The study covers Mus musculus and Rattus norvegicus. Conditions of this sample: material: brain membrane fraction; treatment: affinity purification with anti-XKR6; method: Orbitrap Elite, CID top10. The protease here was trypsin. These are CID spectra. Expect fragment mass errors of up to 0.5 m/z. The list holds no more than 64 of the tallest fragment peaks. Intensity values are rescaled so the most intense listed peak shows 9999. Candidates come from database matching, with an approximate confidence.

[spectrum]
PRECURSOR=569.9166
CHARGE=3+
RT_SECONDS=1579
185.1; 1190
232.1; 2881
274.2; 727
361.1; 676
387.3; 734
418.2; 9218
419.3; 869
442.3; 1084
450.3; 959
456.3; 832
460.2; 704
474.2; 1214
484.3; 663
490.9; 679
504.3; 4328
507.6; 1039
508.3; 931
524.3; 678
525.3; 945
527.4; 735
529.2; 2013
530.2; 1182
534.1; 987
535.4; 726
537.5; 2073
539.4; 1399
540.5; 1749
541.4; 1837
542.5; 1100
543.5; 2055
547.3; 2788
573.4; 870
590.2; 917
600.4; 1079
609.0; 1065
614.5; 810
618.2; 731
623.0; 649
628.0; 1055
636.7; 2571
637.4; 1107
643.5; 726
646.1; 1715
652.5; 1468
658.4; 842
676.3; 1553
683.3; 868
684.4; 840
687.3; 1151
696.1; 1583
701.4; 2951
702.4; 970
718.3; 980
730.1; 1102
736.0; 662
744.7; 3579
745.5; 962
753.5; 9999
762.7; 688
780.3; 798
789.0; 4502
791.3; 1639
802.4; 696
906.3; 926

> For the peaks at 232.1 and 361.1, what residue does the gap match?
Between the peaks lies a gap of 129.0, matching glutamate (E), for which the residue mass is 129.0.

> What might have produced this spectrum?
IADSSVQTDDEEGEGR - very strong

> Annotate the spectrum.
185.1 = b2, 232.1 = y2, 274.2 = y5(2+), 361.1 = y3, 387.3 = b4, 418.2 = y4, 419.3 = y4 13C, 450.3 = b9-H2O(2+), 456.3 = b5-H2O, 474.2 = b5, 504.3 = y9(2+), 547.3 = y5, 573.4 = b6, 636.7 = b12-H2O(2+), 676.3 = y6, 683.3 = b7-H2O, 701.4 = b7, 702.4 = b7 13C, 753.5 = y14-H2O(2+), 789.0 = y15-H2O(2+), 791.3 = y7, 802.4 = b8, 906.3 = y8

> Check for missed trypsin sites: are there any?
Count: 0.

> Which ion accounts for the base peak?
Peak at m/z 753.5, assigned y14-H2O(2+): the last 14 residues (DSSVQTDDEEGEGR), charge 2+ after loss of water.

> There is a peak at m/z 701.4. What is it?
Ion: b7. m/z: 701.4. Corresponds to the first 7 residues (IADSSVQ), charge 1+.